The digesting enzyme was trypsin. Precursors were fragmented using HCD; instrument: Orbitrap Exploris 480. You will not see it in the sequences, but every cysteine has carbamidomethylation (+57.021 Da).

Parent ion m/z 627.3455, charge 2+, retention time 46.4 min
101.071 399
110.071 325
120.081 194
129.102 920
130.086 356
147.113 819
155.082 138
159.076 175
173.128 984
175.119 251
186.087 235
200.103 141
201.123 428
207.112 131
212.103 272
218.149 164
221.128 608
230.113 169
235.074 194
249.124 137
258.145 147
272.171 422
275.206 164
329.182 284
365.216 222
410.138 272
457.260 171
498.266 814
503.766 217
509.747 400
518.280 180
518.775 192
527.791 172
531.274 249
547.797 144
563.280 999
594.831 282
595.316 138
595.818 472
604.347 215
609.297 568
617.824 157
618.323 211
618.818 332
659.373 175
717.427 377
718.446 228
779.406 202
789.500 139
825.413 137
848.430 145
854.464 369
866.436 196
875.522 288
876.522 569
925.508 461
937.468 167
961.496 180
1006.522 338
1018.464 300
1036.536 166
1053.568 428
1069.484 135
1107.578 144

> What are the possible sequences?
  TVQAHLESLQK (99%)

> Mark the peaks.
101.071 (imm Q), 110.071 (imm H), 129.102 (y(1)-H2O+), 130.086 (y(1)-NH3+), 147.113 (y(1)+), 173.128 (a(2)+), 201.123 (b(2)+), 258.145 (y(2)-NH3+), 329.182 (b(3)+), 518.280 (y(9)-H2O++), 518.775 (y(9)-NH3++), 779.406 (b(7)+), 848.430 (b(8)-H2O+), 854.464 (y(7)+), 866.436 (b(8)+), 925.508 (y(8)+), 1036.536 (y(9)-NH3+), 1053.568 (y(9)+), 1107.578 (b(10)+)

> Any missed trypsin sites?
No site was missed.

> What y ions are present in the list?
y1, y7, y8 and y9.

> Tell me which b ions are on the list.
b2, b3, b7, b8 and b10.